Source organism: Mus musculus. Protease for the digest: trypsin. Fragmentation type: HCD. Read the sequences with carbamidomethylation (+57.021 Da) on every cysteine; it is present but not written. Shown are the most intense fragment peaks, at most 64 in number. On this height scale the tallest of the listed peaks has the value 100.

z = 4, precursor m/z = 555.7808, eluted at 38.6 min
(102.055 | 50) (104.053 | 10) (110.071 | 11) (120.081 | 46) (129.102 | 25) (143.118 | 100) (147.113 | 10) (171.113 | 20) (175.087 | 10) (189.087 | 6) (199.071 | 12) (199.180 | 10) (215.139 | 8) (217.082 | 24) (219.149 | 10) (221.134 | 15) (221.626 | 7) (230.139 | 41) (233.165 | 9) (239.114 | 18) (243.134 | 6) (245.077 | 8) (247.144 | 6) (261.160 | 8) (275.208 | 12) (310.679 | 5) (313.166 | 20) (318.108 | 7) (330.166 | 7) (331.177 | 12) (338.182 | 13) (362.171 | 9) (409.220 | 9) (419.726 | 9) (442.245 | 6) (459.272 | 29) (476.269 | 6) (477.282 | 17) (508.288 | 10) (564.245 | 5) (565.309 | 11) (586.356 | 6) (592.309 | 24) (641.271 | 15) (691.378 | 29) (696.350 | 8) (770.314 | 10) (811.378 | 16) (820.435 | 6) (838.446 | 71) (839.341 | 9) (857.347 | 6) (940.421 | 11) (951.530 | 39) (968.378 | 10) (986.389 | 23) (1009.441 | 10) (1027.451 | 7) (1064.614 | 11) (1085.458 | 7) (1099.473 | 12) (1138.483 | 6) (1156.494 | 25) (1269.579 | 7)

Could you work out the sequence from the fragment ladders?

Given a precursor m/z of 555.7808 and a charge of 4+, the neutral mass equals 2219.094 Da.

y series from the C-terminal end, starting value H2O + H+ (19.018):
y1 147.113: +128.095 = K
y2 275.208: +128.095 = K
y? 477.282: +202.074 = possibly A + M, or D + S (order not shown)
y? 592.309: +115.027 = D
y? 691.378: +99.069 = V
y? 838.446: +147.068 = F
y? 951.530: +113.084 = L/I
y? 1064.614: +113.084 = L/I
The last y ion falls 1155.49 short of MH+, which corresponds to a gap (residues unknown)

The b ladder begins at 1.007 (a proton) and is read from the N-terminus:
b2 171.113: +170.106 = possibly A + V, or G + L/I (order not shown)
b4 409.220: +238.107 = possibly H + T (order not shown)
b5 508.288: +99.068 = V
b6 565.309: +57.021 = G
b7 696.350: +131.041 = M
b8 811.378: +115.028 = D
b9 940.421: +129.043 = E
b10 1027.451: +87.030 = S
b11 1156.494: +129.043 = E
b12 1269.579: +113.085 = L/I

The steps fix <170.106><238.107>VGMDESELLFVD<202.074>KK, where a mass stands for residues that they leave open. Any L could be I.

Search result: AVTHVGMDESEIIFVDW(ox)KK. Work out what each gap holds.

170.106 = AV (calculated 170.106)
238.107 = TH (calculated 238.107)
202.074 = W(ox) (calculated 202.074)
Peptide mass: 2219.093 Da (calculated).

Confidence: high, 85%
Assignments: 102.055 -> E immonium, 104.053 -> M immonium, 110.071 -> H immonium, 120.081 -> F immonium, 129.102 -> y1-H2O, 143.118 -> a2, 147.113 -> y1, 171.113 -> b2, 189.087 -> internal ES-CO, 199.071 -> internal ES-H2O, 215.139 -> internal EI-CO, 217.082 -> internal ES, 219.149 -> internal FV-CO, 233.165 -> internal IF-CO, 239.114 -> internal TH, 243.134 -> internal EI, 245.077 -> internal DE, 247.144 -> internal FV, 261.160 -> internal IF, 275.208 -> y2, 318.108 -> internal DW(ox), 330.166 -> internal SEI, 331.177 -> internal W(ox)K, 338.182 -> internal VTH, 362.171 -> internal FVD, 409.220 -> b4, 419.726 -> y6++, 459.272 -> y3-H2O, 476.269 -> y7++, 477.282 -> y3, 508.288 -> b5, 564.245 -> internal FVDW(ox), 565.309 -> b6, 592.309 -> y4, 691.378 -> y5, 696.350 -> b7, 811.378 -> b8, 820.435 -> y6-H2O, 838.446 -> y6, 940.421 -> b9, 951.530 -> y7, 1009.441 -> b10-H2O, 1027.451 -> b10, 1064.614 -> y8, 1138.483 -> b11-H2O, 1156.494 -> b11, 1269.579 -> b12